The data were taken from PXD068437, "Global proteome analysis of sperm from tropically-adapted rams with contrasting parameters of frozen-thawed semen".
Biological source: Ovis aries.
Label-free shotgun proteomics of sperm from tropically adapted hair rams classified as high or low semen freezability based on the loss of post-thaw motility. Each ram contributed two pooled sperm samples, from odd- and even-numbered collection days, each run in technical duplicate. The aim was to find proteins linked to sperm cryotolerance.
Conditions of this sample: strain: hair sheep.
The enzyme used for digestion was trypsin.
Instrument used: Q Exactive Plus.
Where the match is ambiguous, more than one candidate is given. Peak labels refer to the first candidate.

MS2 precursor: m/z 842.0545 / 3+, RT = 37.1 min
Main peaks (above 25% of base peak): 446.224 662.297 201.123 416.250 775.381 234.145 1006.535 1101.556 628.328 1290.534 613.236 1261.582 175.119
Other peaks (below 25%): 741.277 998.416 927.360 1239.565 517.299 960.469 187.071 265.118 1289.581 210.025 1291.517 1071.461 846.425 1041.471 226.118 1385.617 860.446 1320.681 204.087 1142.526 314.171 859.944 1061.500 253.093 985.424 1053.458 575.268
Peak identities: 234.145: y2; 446.224: y4; 575.268: y5; 662.297: y6; 775.381: y7; 846.425: y8; 960.469: y9; 1061.500: y10; 187.071: b2; 1071.461: b11; 1289.581: b13; 1053.458: b11-H2O; 1261.582: a13
First choice: DASSQSLSHASFASSTNAISEPDSK 90%
Modified residues: none; Formula: C103H162N30O44; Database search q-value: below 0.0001; Measured neutral mass: 2523.142 Da